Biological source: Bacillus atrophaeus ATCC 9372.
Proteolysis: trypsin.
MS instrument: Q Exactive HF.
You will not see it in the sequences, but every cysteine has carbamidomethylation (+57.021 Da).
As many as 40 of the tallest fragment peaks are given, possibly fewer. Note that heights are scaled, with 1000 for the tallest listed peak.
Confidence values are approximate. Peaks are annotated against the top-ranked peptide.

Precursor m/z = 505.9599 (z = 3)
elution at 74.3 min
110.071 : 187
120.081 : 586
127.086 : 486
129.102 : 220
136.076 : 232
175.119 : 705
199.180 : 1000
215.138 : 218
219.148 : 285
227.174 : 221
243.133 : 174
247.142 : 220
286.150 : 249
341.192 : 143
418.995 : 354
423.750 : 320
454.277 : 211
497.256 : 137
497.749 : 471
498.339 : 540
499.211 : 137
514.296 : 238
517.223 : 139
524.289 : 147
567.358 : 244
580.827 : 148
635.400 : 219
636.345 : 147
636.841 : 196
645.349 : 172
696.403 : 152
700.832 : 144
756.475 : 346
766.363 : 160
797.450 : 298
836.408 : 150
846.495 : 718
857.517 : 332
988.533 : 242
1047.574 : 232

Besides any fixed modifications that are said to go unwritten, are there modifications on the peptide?
Nope.

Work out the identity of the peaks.
| m/z | ion |
|---|---|
| 175.119 | y1 +R |
| 498.339 | y4 +PLL |
| 635.400 | y5 +H |
| 846.495 | y7 +PN |
| 423.750 | y7^2 |
| 1047.574 | y9 +SN |
| 524.289 | y9^2 |
| 580.827 | y10^2 +L |
| 645.349 | y11^2 +E |
| 227.174 | b2 +LI |
| 636.345 | y11-H2O^2 |
| 636.841 | y11-NH3^2 |
| 199.180 | a2 |
| 215.138 | internal IE-CO |
| 243.133 | internal IE |
| 110.071 | immonium H |

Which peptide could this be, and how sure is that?
LIELSNPNHPLLR
Estimated confidence: near certain, 99%